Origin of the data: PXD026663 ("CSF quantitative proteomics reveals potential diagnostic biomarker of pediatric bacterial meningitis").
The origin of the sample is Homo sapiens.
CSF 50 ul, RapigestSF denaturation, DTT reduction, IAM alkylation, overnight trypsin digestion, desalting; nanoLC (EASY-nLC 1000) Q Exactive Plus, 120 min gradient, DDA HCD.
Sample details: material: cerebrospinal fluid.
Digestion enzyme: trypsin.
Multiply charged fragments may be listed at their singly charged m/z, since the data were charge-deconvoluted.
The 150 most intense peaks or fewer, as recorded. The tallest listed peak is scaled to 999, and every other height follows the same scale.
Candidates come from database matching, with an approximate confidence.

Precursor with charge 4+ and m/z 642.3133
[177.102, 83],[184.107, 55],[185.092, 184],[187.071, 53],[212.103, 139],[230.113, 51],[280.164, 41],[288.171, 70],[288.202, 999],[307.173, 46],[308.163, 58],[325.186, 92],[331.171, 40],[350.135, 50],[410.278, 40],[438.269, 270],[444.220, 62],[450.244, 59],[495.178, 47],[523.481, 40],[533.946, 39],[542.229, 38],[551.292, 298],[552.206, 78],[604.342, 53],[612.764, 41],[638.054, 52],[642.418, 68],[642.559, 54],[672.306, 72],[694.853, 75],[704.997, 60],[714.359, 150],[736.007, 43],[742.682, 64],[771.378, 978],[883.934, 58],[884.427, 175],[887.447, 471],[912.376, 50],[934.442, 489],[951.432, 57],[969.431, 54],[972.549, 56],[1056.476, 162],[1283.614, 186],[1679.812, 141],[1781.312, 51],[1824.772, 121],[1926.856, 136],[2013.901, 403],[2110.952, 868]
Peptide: QTILPSC[Carbamidomethyl]SYEDKEKPNC[Carbamidomethyl]LDLR, probability 0.90
Elemental formula: C108H176N30O38S2 | Calculated mass: 2565.2203 Da | Share of listed intensity explained: 51% | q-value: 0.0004 | Protein: GDNF family receptor alpha-2 (GFRA2, O00451) | Protein positions: 235-255 | Organism: Homo sapiens | Measured neutral mass: 2565.224 Da
Peak identities:
288.202 y(2)
2110.952 y(17)
887.447 b(8)
2013.901 y(16)
438.269 b(4)-18
1283.614 precursor^2+
185.092 internal-PS
1679.812 b(14)
212.103 b(2)-18
1926.856 y(15)
325.186 b(3)-18
444.220 y(7)^2+
883.934 y(14)^2+
638.054 precursor-17^4+
230.113 b(2)